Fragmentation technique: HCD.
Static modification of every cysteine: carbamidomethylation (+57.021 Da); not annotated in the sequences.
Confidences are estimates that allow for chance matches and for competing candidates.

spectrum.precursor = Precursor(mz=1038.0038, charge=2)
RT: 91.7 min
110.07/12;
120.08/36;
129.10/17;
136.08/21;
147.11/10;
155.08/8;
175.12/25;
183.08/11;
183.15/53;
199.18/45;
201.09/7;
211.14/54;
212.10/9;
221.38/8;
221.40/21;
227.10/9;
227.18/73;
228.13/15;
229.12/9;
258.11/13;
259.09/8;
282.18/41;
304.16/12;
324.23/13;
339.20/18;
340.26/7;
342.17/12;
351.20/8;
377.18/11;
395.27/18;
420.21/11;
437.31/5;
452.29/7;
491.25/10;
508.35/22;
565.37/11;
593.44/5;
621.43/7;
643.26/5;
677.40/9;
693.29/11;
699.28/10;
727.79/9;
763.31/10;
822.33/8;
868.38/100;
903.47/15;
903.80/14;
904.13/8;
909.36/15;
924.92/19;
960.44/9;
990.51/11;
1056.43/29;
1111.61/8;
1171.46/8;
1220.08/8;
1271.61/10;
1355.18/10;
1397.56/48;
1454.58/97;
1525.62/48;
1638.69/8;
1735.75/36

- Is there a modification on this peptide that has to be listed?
  The answer is no.

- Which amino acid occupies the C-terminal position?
  Arginine (R)

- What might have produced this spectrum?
  LLLPLAGPEDFSEEEMER - high, 99%

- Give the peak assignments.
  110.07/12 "n/a";
120.08/36 "imm. F";
129.10/17 "n/a";
136.08/21 "n/a";
147.11/10 "n/a";
155.08/8 "GP internal";
175.12/25 "y1";
183.08/11 "n/a";
183.15/53 "LP-CO internal";
199.18/45 "a2";
201.09/7 "n/a";
211.14/54 "LP internal";
212.10/9 "n/a";
221.38/8 "n/a";
221.40/21 "n/a";
227.10/9 "PE internal";
227.18/73 "b2";
228.13/15 "n/a";
229.12/9 "n/a";
258.11/13 "n/a";
259.09/8 "EE internal";
282.18/41 "PLA internal";
304.16/12 "y2";
324.23/13 "LLP internal";
339.20/18 "PLAG internal";
340.26/7 "b3";
342.17/12 "n/a";
351.20/8 "n/a";
377.18/11 "n/a";
395.27/18 "LPLA internal";
420.21/11 "n/a";
437.31/5 "b4";
452.29/7 "n/a";
491.25/10 "n/a";
508.35/22 "n/a";
565.37/11 "n/a";
593.44/5 "a6";
621.43/7 "b6";
643.26/5 "n/a";
677.40/9 "n/a";
693.29/11 "y5";
699.28/10 "y11^2";
727.79/9 "y12^2";
763.31/10 "y13^2";
822.33/8 "y6";
868.38/100 "y15^2";
903.47/15 "n/a";
903.80/14 "n/a";
904.13/8 "n/a";
909.36/15 "y7";
924.92/19 "y16^2";
960.44/9 "n/a";
990.51/11 "n/a";
1056.43/29 "y8";
1111.61/8 "n/a";
1171.46/8 "y9";
1220.08/8 "n/a";
1271.61/10 "n/a";
1355.18/10 "n/a";
1397.56/48 "y11";
1454.58/97 "y12";
1525.62/48 "y13";
1638.69/8 "y14";
1735.75/36 "y15"

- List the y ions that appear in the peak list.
  y1, y2, y5, y6, y7, y8, y9, y11, y12, y13, y14, y15 and y16.

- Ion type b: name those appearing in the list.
  b2, b3, b4 and b6.

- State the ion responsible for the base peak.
  m/z: 868.38 | Ion: y15^2 | Description: the last 15 residues (PLAGPEDFSEEEMER), charge 2+

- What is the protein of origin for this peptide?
  Protein HGH1 homolog (HGH1, Q9BTY7), residues 248 to 265.